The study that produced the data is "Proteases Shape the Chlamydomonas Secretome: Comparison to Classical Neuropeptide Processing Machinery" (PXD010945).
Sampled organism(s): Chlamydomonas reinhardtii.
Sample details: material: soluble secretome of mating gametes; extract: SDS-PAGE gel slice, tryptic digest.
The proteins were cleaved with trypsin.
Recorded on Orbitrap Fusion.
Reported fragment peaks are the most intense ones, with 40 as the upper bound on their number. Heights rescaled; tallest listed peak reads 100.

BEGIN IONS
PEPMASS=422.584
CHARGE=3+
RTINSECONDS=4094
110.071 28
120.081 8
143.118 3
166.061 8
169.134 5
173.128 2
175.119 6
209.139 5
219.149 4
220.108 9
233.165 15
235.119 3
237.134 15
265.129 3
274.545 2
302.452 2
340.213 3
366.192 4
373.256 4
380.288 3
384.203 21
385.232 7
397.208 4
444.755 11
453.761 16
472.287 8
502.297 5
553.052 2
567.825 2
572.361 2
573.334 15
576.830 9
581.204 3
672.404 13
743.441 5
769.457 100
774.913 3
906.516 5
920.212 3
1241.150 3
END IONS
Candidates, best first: {"IFVHPVAEVVR": 0.99}
Modified residues: none | Formula: C60H96N16O14 | Calculated monoisotopic mass: 1264.7292 Da | Explained intensity: 79% | Backbone bonds with an ion: 8 of 10 | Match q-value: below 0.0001 | Measured neutral mass: 1264.730 Da | Order not fixed by the main ion series: F2-V3
Fragment matches:
  110.071 immonium H
  120.081 immonium F
  175.119 y1
  209.139 int VH-CO
  233.165 a2
  235.119 int HP
  237.134 int VH
  373.256 y3
  384.203 int FVH
  385.232 y7²⁺
  397.208 int PVAE
  444.755 y8-H2O²⁺
  453.761 y8²⁺
  502.297 y4
  567.825 y10-H2O²⁺
  573.334 y5
  576.830 y10²⁺
  672.404 y6
  769.457 y7
  906.516 y8